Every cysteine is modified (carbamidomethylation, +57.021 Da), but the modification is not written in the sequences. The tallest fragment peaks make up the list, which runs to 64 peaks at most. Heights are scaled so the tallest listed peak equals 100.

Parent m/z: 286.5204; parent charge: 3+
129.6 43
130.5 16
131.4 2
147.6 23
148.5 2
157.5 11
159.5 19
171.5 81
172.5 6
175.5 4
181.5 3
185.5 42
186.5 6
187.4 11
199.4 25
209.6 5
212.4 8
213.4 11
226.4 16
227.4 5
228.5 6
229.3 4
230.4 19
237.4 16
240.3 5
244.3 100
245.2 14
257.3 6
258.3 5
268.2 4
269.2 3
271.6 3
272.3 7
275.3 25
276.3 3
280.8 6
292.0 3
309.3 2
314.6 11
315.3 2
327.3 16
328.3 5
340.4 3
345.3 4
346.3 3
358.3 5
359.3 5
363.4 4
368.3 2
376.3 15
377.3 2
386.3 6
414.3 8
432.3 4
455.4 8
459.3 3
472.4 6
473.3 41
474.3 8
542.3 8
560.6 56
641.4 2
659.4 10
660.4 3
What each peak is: y2 = 275.3; y3 = 376.3; y4 = 473.3; y4(2+) = 237.4; y5 = 560.6; y6 = 659.4; b2 = 199.4; y3-H2O = 358.3; y3 M+1 = 377.3; y4 M+1 = 474.3; y6 M+1 = 660.4
Best match: VVVSPTKK - near certain, 99%
Mods: none
Formula: C39H72N10O11
Calculated mass: 856.5382 Da
Precursor mass error: +1.4 ppm
Explained intensity: 26%
Precursor neutral mass: 856.539 Da

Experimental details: The biological source of the sample is Homo sapiens. Cleavage enzyme: trypsin. The instrument in this experiment was Orbitrap Fusion Lumos; ions were fragmented by HCD. Fragments were measured at unit resolution, so match them within 0.5 m/z.